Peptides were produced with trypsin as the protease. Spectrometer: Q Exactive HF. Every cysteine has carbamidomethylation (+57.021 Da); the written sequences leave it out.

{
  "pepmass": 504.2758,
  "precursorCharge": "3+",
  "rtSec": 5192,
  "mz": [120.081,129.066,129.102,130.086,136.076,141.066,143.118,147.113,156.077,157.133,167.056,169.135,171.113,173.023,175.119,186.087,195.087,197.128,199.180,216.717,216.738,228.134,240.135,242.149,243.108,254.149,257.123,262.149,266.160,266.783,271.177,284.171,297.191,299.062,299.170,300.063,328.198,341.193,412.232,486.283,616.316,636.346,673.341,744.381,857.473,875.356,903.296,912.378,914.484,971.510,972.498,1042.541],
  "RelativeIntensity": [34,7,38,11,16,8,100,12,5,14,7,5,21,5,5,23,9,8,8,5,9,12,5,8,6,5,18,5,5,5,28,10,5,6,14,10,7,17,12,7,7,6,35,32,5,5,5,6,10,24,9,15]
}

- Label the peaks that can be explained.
  147.11 y1 | 284.17 y2 | 341.19 y3 | 412.23 y4 | 616.32 y6 | 673.34 y7 | 744.38 y8 | 914.48 y10 | 971.51 y11 | 1042.54 y12 | 171.11 b2 | 228.13 b3 | 129.10 y1-18 | 130.09 y1-17 | 266.16 y2-18 | 636.35 b9-18 | 143.12 a2 | 129.07 int GA | 186.09 int GGA | 195.09 int GH | 242.15 int GAI | 299.17 int LGGA | 120.08 immonium F

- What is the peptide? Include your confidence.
  GLGGAIAGGLAGGFAGHK (near certain)

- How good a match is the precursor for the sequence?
  A theoretical m/z of 504.2757 puts the error at +0.2 ppm.

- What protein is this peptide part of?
  Glycine zipper 2TM domain-containing protein (KXV57_004784, A0A229Y819), residues 122 to 139.